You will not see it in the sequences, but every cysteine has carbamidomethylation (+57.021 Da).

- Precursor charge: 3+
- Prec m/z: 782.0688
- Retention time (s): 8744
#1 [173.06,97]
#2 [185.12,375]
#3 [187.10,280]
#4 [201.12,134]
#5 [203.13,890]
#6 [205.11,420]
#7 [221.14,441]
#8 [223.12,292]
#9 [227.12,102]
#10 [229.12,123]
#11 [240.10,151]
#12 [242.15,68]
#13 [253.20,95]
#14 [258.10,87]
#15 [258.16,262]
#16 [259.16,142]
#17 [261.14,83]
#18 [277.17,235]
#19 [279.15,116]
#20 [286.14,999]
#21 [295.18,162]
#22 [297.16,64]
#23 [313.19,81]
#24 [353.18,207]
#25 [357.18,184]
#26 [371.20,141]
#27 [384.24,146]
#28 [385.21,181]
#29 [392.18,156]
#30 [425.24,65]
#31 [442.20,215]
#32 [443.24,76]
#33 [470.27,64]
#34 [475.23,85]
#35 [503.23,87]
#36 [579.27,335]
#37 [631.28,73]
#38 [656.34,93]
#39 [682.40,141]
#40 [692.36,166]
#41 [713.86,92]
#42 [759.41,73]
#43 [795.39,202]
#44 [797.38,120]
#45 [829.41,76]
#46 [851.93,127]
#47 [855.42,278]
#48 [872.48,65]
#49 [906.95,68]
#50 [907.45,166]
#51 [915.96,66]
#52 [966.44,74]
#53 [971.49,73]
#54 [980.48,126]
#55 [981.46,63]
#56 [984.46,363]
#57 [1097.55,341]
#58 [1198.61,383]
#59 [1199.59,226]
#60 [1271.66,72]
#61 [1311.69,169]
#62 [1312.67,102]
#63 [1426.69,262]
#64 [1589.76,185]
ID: ARRGGGSGGHHQLQEAAAAEGAQK
Probability correct: 0.70
Could also be: LQEAAEAM[+15.9949]GVANARNASLERAR - 0.20
Another sequence also explains some of the peaks.
Labelled peaks under the best match:
y17++ 851.93
b3 384.24
b4++ 221.14
b13 1271.66
b19++ 906.95
b20++ 971.49
y7-H2O 656.34

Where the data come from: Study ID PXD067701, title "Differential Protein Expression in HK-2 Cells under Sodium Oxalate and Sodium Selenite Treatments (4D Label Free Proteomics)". The sample was taken from Homo sapiens. Sample details: strain: HK-2; material: cells; treatment: sodium oxalate. The peptides result from digestion with trypsin. Fragment spectra were generated by HCD and measured on Q Exactive.